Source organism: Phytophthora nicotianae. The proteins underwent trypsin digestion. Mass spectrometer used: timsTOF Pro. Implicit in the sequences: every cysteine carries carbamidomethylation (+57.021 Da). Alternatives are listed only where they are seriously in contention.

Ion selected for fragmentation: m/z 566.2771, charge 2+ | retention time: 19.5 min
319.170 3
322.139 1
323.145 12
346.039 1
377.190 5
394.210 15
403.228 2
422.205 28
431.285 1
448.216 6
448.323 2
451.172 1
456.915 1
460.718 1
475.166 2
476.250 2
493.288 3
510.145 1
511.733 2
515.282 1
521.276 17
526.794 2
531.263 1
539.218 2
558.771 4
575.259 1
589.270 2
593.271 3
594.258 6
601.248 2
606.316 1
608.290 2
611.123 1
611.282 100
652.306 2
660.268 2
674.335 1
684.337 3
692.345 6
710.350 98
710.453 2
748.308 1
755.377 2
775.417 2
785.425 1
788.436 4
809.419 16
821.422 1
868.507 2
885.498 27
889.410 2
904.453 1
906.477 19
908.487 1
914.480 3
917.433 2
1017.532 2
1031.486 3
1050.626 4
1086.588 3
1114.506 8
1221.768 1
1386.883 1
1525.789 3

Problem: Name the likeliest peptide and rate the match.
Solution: [-17.0265]-QNPVVYEGSR
Estimated probability: 99%

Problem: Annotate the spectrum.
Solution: 611.28 [y5]; 710.35 [y6]; 422.21 [b4]; 906.48 [y8]; 521.28 [b5]; 809.42 [y7]; 394.21 [a4]; 594.26 [y5-NH3]; 448.22 [y4]; 692.35 [y6-H2O]; 319.17 [y3]; 593.27 [y5-H2O]; 684.34 [b6]

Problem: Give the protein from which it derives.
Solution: Protein disulfide-isomerase (L914_20167, W2MA48), residues 463 to 472 (not unique: other genes encoding it, 3).

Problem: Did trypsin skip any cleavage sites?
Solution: The peptide contains none.

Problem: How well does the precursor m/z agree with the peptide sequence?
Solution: Since the calculated m/z is 566.2751, the error works out to +3.5 ppm.

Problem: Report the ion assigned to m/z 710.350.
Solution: Identity of m/z 710.350: y6 - the last 6 residues (VYEGSR), charge 1+.